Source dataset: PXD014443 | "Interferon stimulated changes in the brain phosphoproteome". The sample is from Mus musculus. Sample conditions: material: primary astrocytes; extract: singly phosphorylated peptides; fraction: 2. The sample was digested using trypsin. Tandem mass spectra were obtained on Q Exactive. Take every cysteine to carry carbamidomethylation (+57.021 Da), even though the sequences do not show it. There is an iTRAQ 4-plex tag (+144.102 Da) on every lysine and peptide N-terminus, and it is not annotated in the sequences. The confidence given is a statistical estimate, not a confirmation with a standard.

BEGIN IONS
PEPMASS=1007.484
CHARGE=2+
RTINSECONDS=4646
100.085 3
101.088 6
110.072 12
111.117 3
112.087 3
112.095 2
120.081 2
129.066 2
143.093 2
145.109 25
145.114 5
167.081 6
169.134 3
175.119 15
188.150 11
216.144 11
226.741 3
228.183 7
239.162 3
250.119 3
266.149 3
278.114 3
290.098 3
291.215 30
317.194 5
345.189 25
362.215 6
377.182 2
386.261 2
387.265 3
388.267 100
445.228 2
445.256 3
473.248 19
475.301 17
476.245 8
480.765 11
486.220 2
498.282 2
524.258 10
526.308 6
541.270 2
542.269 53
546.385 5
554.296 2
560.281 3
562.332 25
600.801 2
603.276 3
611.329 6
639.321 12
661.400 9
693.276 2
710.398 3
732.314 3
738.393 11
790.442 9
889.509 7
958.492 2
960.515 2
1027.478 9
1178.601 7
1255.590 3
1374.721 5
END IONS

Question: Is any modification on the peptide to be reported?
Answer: Yes, it is modified: phosphorylation on S4.

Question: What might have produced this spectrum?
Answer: AEQS(+79.97)PVSSDVEVSSPK (0.99)

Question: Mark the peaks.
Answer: 291.215 = y1 +K; 388.267 = y2 +P; 475.301 = y3 +S; 562.332 = y4 +S; 661.400 = y5 +V; 790.442 = y6 +E; 889.509 = y7 +V; 1178.601 = y10 +SSD; 1374.721 = y12 +PV; 216.144 = b1 +A; 345.189 = b2 +E; 473.248 = b3 +Q; 542.269 = b4-H3PO4; 639.321 = b5-H3PO4; 738.393 = b6-H3PO4; 1027.478 = b9-H3PO4; 1255.590 = b11-H3PO4; 188.150 = a1; 317.194 = a2; 445.256 = a3; 958.492 = precursor-H3PO4++; 290.098 = SSD internal; 486.220 = PVSSD internal; 145.109 = cleaved tag

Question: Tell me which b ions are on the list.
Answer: b1, b2 and b3.

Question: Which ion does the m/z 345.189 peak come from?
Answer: The identity of the m/z 345.189 peak is b2: the first 2 residues (AE), charge 1+.

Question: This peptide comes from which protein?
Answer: Zinc finger protein 423 (Znf423, Q80TS5), residues 609 to 624; number of other genes with the same peptide: 1.